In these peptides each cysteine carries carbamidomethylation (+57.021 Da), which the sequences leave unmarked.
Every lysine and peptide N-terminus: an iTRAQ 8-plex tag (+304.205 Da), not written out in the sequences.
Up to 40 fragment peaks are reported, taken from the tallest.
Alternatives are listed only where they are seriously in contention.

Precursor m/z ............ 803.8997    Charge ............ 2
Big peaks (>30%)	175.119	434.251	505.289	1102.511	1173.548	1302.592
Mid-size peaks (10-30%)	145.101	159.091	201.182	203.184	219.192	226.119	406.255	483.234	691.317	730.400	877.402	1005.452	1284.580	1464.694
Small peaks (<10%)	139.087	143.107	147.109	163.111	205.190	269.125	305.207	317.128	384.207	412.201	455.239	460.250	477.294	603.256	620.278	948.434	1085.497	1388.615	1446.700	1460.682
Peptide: EAPGAWACGVER (firm, 99%)
Modified residues: only the fixed ones
Calculated monoisotopic mass: 1605.7876 Da
Cleavages seen: 9 of 11
Peaks accounted for:
| m/z | ion |
|---|---|
| 159.091 | W immonium |
| 175.119 | y1+ |
| 226.119 | int(APG) |
| 317.128 | int(CGV) |
| 406.255 | a1+ |
| 434.251 | b1+ |
| 460.250 | y4+ |
| 477.294 | a2+ |
| 483.234 | int(PGAWA) |
| 505.289 | b2+ |
| 603.256 | y5-NH3+ |
| 620.278 | y5+ |
| 691.317 | y6+ |
| 730.400 | b5+ |
| 877.402 | y7+ |
| 948.434 | y8+ |
| 1005.452 | y9+ |
| 1085.497 | y10-NH3+ |
| 1102.511 | y10+ |
| 1173.548 | y11+ |

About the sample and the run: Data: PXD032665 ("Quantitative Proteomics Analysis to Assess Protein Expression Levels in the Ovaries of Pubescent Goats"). This sample is of Capra hircus origin. Experimental condition: strain: Anhui white goat; material: ovary; itraq mix: prepubertal and pubertal ovaries. Digestion of the proteins employed trypsin. The mass spectrometer used for acquisition was Q Exactive HF.